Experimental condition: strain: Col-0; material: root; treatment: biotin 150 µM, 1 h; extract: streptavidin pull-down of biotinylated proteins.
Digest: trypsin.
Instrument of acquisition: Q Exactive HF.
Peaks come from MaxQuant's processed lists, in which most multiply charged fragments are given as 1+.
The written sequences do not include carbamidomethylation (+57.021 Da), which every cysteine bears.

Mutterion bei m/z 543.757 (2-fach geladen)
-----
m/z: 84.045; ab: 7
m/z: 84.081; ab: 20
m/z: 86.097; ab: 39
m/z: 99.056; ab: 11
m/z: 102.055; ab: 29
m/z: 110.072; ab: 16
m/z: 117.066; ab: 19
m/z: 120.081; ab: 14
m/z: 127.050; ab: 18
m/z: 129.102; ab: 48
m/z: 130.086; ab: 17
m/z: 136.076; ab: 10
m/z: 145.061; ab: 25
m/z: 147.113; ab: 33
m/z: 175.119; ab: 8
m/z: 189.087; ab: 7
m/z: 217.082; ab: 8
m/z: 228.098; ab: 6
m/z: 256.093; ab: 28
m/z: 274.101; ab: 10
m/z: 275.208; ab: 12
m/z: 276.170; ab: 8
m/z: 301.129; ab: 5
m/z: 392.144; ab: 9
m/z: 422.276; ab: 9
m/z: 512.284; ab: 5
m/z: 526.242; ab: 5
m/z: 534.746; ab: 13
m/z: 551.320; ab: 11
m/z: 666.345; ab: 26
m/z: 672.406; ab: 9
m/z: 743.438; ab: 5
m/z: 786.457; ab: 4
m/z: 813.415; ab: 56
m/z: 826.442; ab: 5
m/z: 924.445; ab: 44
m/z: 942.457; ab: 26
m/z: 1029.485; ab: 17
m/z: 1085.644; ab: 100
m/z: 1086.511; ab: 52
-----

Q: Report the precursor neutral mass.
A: By the relation M = (m/z − 1.00728) × 2, M is 1085.499 Da.

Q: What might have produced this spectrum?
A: GSEFDEFKK (0.99)

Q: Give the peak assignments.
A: 813.415 -> y6+, 1086.511 -> prec+, 129.102 -> y1-H2O+, 924.445 -> y7-H2O+, 147.113 -> y1+, 102.055 -> imm. E, 256.093 -> b3-H2O+, 666.345 -> y5+, 942.457 -> y7+, 145.061 -> b2+, 84.081 -> imm. K-NH3, 117.066 -> a2+, 127.050 -> b2-H2O+, 130.086 -> y1-NH3+, 1029.485 -> y8+, 120.081 -> imm. F, 275.208 -> y2+, 551.320 -> y4+, 274.101 -> b3+, 392.144 -> int(EFD), 422.276 -> y3+, 217.082 -> int(SE), 276.170 -> int(FK), 84.045 -> imm. E-H2O, 189.087 -> int(SE-CO)

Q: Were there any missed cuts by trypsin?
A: Yes: after K8 (1 in all).

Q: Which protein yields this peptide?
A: Methylcrotonoyl-CoA carboxylase beta chain, mitochondrial (MCCB, Q9LDD8), residues 365 to 373 (shared; other genes: 1).

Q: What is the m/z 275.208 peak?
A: Peak at m/z 275.208, assigned y2+: the last 2 residues (KK), charge 1+.